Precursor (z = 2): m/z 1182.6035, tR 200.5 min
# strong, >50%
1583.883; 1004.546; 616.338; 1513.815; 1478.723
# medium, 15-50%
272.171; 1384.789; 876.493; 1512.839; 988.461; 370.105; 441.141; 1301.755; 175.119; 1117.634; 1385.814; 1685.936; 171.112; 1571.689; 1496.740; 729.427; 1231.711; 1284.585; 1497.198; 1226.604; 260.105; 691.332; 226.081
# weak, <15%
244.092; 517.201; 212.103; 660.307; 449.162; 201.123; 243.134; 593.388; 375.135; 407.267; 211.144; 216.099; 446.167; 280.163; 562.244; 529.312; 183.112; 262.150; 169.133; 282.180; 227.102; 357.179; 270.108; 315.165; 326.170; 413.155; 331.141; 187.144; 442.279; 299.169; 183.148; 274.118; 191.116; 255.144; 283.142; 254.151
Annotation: y1 +R 175.12; y2 +P 272.17; y4 +GL 442.28; y5 +S 529.31; y6 +S 616.34; y7 +I 729.43; y8 +F 876.49; y9 +Q 1004.55; y10 +L 1117.63; y12 +AL 1301.76; b2 +VA 171.11; y2-NH3 255.14; y13-CH4SO 1384.79; y15-CH4SO 1583.88; internal-AMQ 331.14; internal-MQD 375.14; internal-AMQD 446.17
ID: VAMQDATAQM(+15.99)ALLQFISSGLPR
Estimated probability: 0.95
Close rivals: VAM(+15.99)QDATAQMALLQFISSGLPR (0.05)
Positional isomers that this scan does not fully resolve.
Bonds covered: 11 of 21
From protein: Aconitate hydratase, mitochondrial (A0A3Q0KGR3)
Protein positions: 89-110
Protein's organism: Schistosoma mansoni
Neutral mass: 2363.192 Da
Stretches of unproven order: V1-A2, M3-M10, A11-L12, G19-L20

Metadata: The sample under study is from Schistosoma mansoni. The proteins had been digested by trypsin.